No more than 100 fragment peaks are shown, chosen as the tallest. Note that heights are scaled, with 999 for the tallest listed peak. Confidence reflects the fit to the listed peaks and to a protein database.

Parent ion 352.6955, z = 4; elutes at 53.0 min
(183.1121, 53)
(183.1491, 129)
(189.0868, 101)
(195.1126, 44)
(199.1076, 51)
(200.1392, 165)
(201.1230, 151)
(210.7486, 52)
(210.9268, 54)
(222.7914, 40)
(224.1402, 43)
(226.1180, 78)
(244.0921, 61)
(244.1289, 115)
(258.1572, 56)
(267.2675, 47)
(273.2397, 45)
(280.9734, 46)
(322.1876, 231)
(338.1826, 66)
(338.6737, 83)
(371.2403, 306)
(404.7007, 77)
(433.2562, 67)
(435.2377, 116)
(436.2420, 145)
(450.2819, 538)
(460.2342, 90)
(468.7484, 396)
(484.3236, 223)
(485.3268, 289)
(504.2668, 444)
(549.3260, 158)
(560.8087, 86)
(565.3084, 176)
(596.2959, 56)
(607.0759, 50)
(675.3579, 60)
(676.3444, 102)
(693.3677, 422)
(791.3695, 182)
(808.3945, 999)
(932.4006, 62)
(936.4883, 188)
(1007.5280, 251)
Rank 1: VTSIAKDQDKFR
Probability correct: 99%
Molecular formula: C61H102N18O20
Monoisotopic mass: 1406.7518 Da
Precursor mass error: +0.8 ppm
Explained intensity: 71%
Bonds covered: 9 of 11
Protein's organism: Chlorobaculum tepidum
Neutral mass: 1406.753 Da
Fragment annotation:
y6 808.3945
y3 450.2819
y8++ 504.2668
y5 693.3677
y7++ 468.7484
y8 1007.5280
y2 322.1876
y7 936.4883
y6-NH3 791.3695
y4 565.3084
int. AK 200.1392
b2 201.1230
int. KD 244.1289
y5-NH3 676.3444
int. TS 189.0868
y7-NH3++ 460.2342
y9++ 560.8087
y5-NH3++ 338.6737
y6++ 404.7007
y3-NH3 433.2562
y5-H2O++ 338.1826
int. DQ 244.0921
y5-H2O 675.3579
b2-H2O 183.1121

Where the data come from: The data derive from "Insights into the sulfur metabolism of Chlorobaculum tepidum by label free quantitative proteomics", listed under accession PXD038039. The sample derives from Chlorobaculum tepidum TLS. Recorded for this sample: material: whole cell lysate; time: 40 hours post incubation. Digestion protease: trypsin. Tandem mass spectra were obtained by HCD.